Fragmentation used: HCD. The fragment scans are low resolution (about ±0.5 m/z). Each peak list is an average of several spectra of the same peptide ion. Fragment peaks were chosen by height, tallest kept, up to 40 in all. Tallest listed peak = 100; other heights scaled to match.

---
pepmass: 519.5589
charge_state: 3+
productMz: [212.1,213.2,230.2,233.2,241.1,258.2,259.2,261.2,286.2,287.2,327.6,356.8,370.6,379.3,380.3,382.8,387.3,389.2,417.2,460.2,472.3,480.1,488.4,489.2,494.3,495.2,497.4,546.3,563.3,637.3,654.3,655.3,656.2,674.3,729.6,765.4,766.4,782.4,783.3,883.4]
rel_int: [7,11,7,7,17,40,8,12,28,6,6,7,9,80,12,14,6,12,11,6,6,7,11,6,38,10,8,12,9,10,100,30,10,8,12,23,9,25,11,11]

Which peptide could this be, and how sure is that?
{"WVMEQTQC(+57.02)DGFR": "99%"}

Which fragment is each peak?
{"y3": 379.3, "y4": 494.3, "y5": 654.3, "y6": 782.4, "y7": 883.4, "b2": 286.2, "b3": 417.2, "b4": 546.3, "b5": 674.3, "y5-NH3": 637.3, "y6-NH3": 765.4, "y6-H2O++": 382.8, "y8-H2O++": 497.4, "a2": 258.2, "a3": 389.2, "y3 isotope": 380.3, "y4 isotope": 495.2, "y5 isotope": 655.3, "y6-NH3 isotope": 766.4, "y6 isotope": 783.3}

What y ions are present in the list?
y3, y4, y5, y6 and y7.